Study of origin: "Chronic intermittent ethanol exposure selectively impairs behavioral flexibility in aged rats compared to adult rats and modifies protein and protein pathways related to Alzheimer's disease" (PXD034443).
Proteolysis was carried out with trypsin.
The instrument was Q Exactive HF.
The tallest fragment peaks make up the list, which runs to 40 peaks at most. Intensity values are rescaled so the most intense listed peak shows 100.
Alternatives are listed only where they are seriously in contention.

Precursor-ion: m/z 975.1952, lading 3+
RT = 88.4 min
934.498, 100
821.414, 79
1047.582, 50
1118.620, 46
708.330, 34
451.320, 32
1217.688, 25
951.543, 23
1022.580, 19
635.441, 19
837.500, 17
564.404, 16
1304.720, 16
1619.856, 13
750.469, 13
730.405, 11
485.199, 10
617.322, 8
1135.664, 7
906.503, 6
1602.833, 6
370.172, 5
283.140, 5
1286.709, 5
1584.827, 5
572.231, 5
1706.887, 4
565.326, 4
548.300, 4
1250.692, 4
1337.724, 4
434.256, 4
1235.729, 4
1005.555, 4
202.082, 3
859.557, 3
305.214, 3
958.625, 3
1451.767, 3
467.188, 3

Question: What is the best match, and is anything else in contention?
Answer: [TMTpro]-ENC[Carbamidomethyl]LILAVSPANSDLANSDALK[TMTpro]
Confidence in the match: 0.99
Other possibilities: none

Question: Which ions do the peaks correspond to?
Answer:
| m/z | ion |
|---|---|
| 934.498 | b5 |
| 821.414 | b4 |
| 1047.582 | b6 |
| 1118.620 | b7 |
| 708.330 | b3 |
| 451.320 | y1 |
| 1217.688 | b8 |
| 951.543 | y6 |
| 1022.580 | y7 |
| 635.441 | y3 |
| 837.500 | y5 |
| 564.404 | y2 |
| 1304.720 | b9 |
| 1619.856 | y13 |
| 750.469 | y4 |
| 485.199 | int(PANSD) |
| 1135.664 | y8 |
| 906.503 | a5 |
| 1602.833 | y13-NH3 |
| 370.172 | int(SPAN) |
| 283.140 | int(PAN) |
| 1286.709 | b9-H2O |
| 1706.887 | y14 |
| 548.300 | b2 |
| 1250.692 | y9 |
| 1337.724 | y10 |
| 434.256 | b1 |
| 1005.555 | y7-NH3 |
| 202.082 | int(NS) |
| 305.214 | whole tag |
| 1451.767 | y11 |

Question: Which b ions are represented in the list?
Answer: b1, b2, b3, b4, b5, b6, b7, b8 and b9.

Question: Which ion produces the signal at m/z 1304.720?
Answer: m/z 1304.720 represents b9, namely the first 9 residues (ENCLILAVS), charge 1+.